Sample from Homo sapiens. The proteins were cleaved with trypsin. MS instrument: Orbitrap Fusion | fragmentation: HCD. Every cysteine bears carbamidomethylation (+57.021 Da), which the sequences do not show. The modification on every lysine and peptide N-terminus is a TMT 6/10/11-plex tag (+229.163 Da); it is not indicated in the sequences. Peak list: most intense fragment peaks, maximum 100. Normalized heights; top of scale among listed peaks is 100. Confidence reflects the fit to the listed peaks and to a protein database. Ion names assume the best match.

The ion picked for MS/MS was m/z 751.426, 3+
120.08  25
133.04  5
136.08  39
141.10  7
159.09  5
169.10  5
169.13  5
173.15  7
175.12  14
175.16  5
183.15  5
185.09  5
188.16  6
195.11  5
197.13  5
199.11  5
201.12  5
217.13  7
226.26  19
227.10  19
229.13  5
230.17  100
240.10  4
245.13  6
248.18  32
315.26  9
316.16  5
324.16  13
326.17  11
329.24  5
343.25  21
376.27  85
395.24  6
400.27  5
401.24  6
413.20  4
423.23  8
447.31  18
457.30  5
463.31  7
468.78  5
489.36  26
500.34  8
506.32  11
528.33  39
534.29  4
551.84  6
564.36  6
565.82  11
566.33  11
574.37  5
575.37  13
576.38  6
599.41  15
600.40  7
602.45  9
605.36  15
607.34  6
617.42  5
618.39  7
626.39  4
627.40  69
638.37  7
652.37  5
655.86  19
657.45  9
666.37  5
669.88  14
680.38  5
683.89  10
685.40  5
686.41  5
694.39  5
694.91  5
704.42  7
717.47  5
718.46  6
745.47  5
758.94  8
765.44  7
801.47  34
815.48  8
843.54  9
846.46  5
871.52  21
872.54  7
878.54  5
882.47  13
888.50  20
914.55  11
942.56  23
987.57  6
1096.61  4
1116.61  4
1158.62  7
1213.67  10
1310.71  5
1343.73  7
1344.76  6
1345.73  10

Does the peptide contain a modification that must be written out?
No modifications to list.

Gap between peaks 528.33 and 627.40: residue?
Here the gap is 99.07, a match for valine (V) with its residue mass of 99.07.

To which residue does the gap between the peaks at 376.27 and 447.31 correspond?
gap=71.04; residue=alanine (A); residue mass=71.04

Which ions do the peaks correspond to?
376.27: y1, 447.31: y2, 575.37: y3, 704.42: y4, 801.47: y5, 401.24: y5²⁺, 888.50: y6, 987.57: y7, 1116.61: y8, 1213.67: y9, 607.34: y9²⁺, 1310.71: y10, 655.86: y10²⁺, 343.25: b1, 400.27: b2, 457.30: b3, 528.33: b4, 627.40: b5, 871.52: b7, 942.56: b8, 686.41: y4-H2O, 315.26: a1, 500.34: a4, 599.41: a5, 316.16: internal PFA, 324.16: internal PPE, 326.17: internal PEV, 413.20: internal PEVS, 120.08: immonium F, 230.17: intact tag

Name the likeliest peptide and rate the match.
1) LGGAVPFAPPEVSPEQAK, 0.99

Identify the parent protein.
Uncharacterized protein FLJ45252 (Q6ZSR9), residues 81 to 98.

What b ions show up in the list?
b1, b2, b3, b4, b5, b7 and b8.

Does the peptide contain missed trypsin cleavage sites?
Missed cleavages: none.

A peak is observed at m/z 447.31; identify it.
Peak m/z 447.31 -> y2: the last 2 residues (AK), charge 1+.